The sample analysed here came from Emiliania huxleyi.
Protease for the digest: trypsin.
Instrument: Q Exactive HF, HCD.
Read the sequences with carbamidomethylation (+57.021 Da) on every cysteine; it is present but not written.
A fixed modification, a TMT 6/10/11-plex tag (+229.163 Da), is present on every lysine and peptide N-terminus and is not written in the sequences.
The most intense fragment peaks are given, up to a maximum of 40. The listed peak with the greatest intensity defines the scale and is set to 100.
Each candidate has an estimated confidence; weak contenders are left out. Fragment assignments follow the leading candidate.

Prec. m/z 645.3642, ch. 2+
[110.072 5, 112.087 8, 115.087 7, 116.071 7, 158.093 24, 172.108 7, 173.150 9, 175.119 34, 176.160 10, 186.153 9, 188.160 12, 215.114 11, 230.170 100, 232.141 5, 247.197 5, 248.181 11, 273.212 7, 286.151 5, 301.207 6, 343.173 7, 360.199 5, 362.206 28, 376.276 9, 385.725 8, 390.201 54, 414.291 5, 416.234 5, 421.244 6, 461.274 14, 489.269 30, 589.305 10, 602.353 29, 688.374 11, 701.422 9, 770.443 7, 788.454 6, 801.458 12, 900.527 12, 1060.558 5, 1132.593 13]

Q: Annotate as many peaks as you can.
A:
Imm-R-NH3	112.09
y1-NH3+	158.09
y1+	175.12
y2-NH3+	215.11
intact tag	230.17
y2+	232.14
y3-NH3+	286.15
y4-NH3+	343.17
y4+	360.20
a1+	362.21
b1+	390.20
a2+	461.27
b2+	489.27
y7+	589.31
b3+	602.35
y8+	688.37
b4+	701.42
b5-H2O+	770.44
b5+	788.45
y9+	801.46
y10+	900.53

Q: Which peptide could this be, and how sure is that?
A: CVIVSAAGAGR
Est. probability: 99%

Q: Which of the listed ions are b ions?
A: b1, b2, b3, b4 and b5.

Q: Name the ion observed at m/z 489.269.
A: The ion b2+ gives the peak at m/z 489.269; it corresponds to the first 2 residues (CV), charge 1+.

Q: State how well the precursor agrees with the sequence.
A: The calculated m/z comes out at 645.3635, for an error of +1.1 ppm.